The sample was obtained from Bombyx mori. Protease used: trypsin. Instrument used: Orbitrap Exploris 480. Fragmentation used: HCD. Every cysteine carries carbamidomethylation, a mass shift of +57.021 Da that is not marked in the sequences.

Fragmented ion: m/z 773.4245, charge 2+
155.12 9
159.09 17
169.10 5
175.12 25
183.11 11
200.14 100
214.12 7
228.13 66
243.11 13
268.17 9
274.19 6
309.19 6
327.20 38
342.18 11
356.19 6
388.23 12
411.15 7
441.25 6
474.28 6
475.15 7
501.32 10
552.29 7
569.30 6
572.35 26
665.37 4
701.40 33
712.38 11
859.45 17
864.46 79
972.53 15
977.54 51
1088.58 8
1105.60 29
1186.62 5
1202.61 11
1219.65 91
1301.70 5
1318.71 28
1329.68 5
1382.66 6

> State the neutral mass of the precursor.
Subtract 1.00728 from the m/z and multiply the result by 2: 1544.834 Da.

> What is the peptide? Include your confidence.
NLVNQLYEALNVR 99%

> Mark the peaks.
175.12 y1, 200.14 a2, 214.12 int(VN), 228.13 b2, 243.11 int(NQ), 274.19 y2, 309.19 b3-H2O, 327.20 b3, 342.18 int(VNQ), 356.19 int(NQL), 388.23 y3, 441.25 b4, 501.32 y4, 569.30 b5, 572.35 y5, 701.40 y6, 864.46 y7, 977.54 y8, 1088.58 y9-NH3, 1105.60 y9, 1202.61 y10-NH3, 1219.65 y10, 1301.70 y11-NH3, 1318.71 y11

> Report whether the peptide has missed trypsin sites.
The peptide contains none.

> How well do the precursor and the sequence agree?
Error in ppm: +2.2 (calculated m/z 773.4228).

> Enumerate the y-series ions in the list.
y1, y2, y3, y4, y5, y6, y7, y8, y9, y10 and y11.